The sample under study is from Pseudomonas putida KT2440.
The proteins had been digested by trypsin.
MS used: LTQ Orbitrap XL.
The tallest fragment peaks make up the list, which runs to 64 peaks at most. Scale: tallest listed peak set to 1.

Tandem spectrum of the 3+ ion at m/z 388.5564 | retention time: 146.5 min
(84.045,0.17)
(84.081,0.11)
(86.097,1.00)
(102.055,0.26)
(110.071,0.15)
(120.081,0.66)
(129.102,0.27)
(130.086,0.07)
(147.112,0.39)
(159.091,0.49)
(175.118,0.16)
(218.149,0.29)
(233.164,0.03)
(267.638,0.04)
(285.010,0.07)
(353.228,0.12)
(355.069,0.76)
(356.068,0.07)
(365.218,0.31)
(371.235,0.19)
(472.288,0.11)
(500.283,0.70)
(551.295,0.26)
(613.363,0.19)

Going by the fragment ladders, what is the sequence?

The precursor sits at m/z 388.5564 with charge 3+, so the neutral mass is 1162.647 Da.

Reading the y ions from the C-terminus, with water plus a proton (19.018) as the start:
y1 147.112: +128.094 = K
y2 218.149: +71.037 = A
y3 365.218: +147.069 = F
y4 551.295: +186.077 = W
From the last y ion to the whole peptide (MH+): 612.36 = residues not identified by this step

b ladder from the N-terminus, baseline proton = 1.007:
b(n) 371.235: +370.228 = residues not identified by this step
b(n) 500.283: +129.048 = E
b(n) 613.363: +113.080 = L/I

Together the steps give <370.228>ELWFAK, with each open stretch written as its mass. L = Leu or Ile.

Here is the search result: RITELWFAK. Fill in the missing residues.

The gap of 370.228 is RIT, calculated 370.233.
Calculated mass 1162.650 Da; observed 1162.647 Da.

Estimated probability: 0.99
Peak assignments: 147.112 y1 | 218.149 y2 | 365.218 y3 | 551.295 y4 | 371.235 b3 | 500.283 b4 | 613.363 b5 | 129.102 y1-H2O | 130.086 y1-NH3 | 267.638 y4-NH3 2+ | 353.228 b3-H2O | 472.288 a4 | 84.045 imm(E-H2O) | 84.081 imm(K-NH3) | 86.097 imm(L/I) | 102.055 imm(E) | 120.081 imm(F) | 159.091 imm(W)